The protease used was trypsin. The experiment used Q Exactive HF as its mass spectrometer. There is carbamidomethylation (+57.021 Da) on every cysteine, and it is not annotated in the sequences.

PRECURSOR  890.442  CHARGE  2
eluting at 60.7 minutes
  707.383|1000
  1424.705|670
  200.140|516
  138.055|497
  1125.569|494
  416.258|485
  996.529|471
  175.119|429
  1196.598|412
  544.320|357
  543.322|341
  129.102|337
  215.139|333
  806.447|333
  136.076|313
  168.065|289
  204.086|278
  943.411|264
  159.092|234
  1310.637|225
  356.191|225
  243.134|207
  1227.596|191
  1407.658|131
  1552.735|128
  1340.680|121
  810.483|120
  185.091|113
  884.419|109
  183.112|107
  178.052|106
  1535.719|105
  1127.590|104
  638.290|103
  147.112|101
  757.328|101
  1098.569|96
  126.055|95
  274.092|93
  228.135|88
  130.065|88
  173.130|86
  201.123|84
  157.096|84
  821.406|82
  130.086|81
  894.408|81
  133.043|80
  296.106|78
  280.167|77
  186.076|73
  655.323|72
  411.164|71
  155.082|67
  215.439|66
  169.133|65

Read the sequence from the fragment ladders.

Taking the precursor at m/z 890.442 with its charge of 2+, we get a neutral mass of 1778.869 Da.

y series, reading in from the C-terminus, initial value water plus a proton (19.018):
y1 175.119: +156.101 = R
y? 416.258: +241.139 = possibly L/I + Q
y? 544.320: +128.062 = Q
y? 707.383: +163.063 = Y
y? 806.447: +99.064 = V
y? 996.529: +190.082 = W(+3.99)
y? 1125.569: +129.040 = E
y? 1196.598: +71.029 = A
y? 1310.637: +114.039 = N
y? 1552.735: +242.098 = possibly N + Q
MH+ exceeds the last y ion by 227.14, corresponding to possibly A + R, or L/I + N, or Q + V

From the N-terminus, the b series, with one proton (1.007) as its origin:
b2 228.135: +227.128 = possibly A + R, or L/I + N, or Q + V
b3 356.191: +128.056 = Q
b? 655.323: +299.132 = a stretch that the mass alone does not identify

Between the cleavages of b 356.191 and y 1310.637, by the precursor mass: 114.06 = N

These steps get as far as {227.128}QNNAEW[Trp->Kynurenin]VYQ{241.139}R, leaving the gaps open.

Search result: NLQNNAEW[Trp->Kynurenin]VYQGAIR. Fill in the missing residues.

NL weighs 227.127, for the gap of 227.128.
GAI weighs 241.143, for the gap of 241.139.
Total: 1778.870 Da calculated, 1778.869 Da from the precursor.

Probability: 90%
Peak annotations:
m/z 175.119: y1
m/z 416.258: y4
m/z 544.320: y5
m/z 707.383: y6
m/z 806.447: y7
m/z 996.529: y8
m/z 1125.569: y9
m/z 1196.598: y10
m/z 1310.637: y11
m/z 1424.705: y12
m/z 1552.735: y13
m/z 228.135: b2
m/z 356.191: b3
m/z 655.323: b6
m/z 1407.658: y12-NH3
m/z 1535.719: y13-NH3
m/z 638.290: b6-NH3
m/z 200.140: a2
m/z 136.076: imm(Y)
m/z 159.092: imm(W)